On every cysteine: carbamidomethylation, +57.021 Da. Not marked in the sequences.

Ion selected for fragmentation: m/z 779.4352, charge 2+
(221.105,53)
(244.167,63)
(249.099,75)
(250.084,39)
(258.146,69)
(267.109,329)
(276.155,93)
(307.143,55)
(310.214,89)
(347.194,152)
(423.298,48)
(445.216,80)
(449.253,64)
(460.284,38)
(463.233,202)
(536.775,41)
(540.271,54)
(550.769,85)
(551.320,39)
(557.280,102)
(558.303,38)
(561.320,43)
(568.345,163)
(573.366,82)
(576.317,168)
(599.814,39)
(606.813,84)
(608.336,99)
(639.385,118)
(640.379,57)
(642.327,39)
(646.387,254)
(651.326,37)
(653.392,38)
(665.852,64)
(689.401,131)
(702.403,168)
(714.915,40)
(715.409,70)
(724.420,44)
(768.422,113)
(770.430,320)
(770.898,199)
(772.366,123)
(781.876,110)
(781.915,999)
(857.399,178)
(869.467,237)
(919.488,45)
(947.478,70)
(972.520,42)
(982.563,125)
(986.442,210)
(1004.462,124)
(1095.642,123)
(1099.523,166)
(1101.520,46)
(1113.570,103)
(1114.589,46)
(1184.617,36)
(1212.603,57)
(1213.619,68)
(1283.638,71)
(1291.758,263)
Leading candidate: EHPVLITEAPLNPK (prob. 50%); or EHPVLLTEAPLNPK (prob. 50%)
Leucine and isoleucine cannot be told apart here.
Labelled peaks for the first candidate:
244.167,y2
249.099,b2-H2O
267.109,b2
310.214,internal PVL
423.298,internal PVLI
445.216,b4-H2O
463.233,b4
551.320,y5-NH3
558.303,b5-H2O
568.345,y5
576.317,b5
639.385,y6
646.387,y12^2
653.392,internal PVLITE
689.401,b6
714.915,y13^2
768.422,y7
770.430,precursor-H2O^2
869.467,y8
919.488,b8
972.520,b9-H2O
982.563,y9
1095.642,y10
1291.758,y12

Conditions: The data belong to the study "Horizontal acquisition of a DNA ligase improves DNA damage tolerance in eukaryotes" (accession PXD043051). The sample originates from Adineta vaga. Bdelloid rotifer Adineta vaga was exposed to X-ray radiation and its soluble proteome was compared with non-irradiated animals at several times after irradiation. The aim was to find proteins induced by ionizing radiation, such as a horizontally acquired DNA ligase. Sample details: material: whole animal soluble protein extract. Digested with trypsin. MS instrument: timsTOF Pro.